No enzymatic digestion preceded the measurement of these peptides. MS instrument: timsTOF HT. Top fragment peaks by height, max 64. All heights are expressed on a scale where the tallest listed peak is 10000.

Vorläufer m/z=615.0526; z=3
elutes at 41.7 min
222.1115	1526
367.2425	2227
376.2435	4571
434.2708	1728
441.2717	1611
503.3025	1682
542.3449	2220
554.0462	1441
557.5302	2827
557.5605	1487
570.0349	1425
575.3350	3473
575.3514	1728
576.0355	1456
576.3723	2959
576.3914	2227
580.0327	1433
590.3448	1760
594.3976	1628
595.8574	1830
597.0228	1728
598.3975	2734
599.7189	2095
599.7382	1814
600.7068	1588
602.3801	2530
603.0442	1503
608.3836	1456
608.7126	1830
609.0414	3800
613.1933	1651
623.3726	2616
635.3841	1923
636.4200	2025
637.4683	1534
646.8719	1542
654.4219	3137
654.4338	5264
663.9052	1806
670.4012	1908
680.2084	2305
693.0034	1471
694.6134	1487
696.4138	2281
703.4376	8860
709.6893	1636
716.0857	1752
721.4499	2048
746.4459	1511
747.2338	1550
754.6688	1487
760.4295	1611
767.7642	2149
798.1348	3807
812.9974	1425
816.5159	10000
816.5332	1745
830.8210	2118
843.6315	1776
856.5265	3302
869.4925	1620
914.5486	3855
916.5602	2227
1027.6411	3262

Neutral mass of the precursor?
Neutral mass: 1842.136 Da; formula: (m/z − 1.00728) × 3.

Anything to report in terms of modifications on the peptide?
None.

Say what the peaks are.
y7	816.5159
y6	703.4376
b6	654.4338
b7++	376.2435
b8	914.5486
precursor-H2O+++	609.0414
y5	575.3350
b15++	856.5265
b9	1027.6411
b7-H2O++	367.2425
b6-H2O	636.4200
b14++	812.9974

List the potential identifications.
ALLRVTPYILKKLDSI [99%]

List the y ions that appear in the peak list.
y5, y6 and y7.

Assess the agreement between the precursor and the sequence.
Theoretical m/z 615.0520; mass error +0.9 ppm.